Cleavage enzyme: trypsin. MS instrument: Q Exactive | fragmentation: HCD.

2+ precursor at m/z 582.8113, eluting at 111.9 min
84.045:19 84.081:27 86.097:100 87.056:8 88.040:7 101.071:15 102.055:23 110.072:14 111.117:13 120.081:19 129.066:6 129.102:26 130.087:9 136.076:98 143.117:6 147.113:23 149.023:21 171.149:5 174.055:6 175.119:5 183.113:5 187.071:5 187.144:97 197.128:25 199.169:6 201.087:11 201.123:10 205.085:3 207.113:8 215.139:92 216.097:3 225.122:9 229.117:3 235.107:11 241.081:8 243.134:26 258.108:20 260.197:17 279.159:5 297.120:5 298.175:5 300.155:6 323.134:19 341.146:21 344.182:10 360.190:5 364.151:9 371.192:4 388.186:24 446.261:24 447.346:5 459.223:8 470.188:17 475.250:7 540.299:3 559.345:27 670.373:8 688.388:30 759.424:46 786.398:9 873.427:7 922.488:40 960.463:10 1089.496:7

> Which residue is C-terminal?
K, that is, lysine.

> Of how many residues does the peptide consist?
It has 10 residues.

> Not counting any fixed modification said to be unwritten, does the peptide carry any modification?
No.

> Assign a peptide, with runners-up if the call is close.
ELYAEIGELK
Conf.: 99%

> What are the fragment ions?
L/I immonium 86.097; Y immonium 136.076; a2 215.139; y7 759.424; y8 922.488; y6 688.388; K-NH3 immonium 84.081; y5 559.345; y1-H2O 129.102; b2 243.134; b3-H2O 388.186; y4 446.261; a1 102.055; y1 147.113; E-H2O immonium 84.045; y2 260.197; internal AE 201.087; internal YA 235.107; b2-H2O 225.122; y1-NH3 130.087; internal YAE 364.151; internal YA-CO 207.113; y6-H2O 670.373; b4-H2O 459.223; internal EIG 300.155; internal GE 187.071; internal AEIG 371.192

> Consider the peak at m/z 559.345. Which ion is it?
The identity of the m/z 559.345 peak is y5: the last 5 residues (IGELK), charge 1+.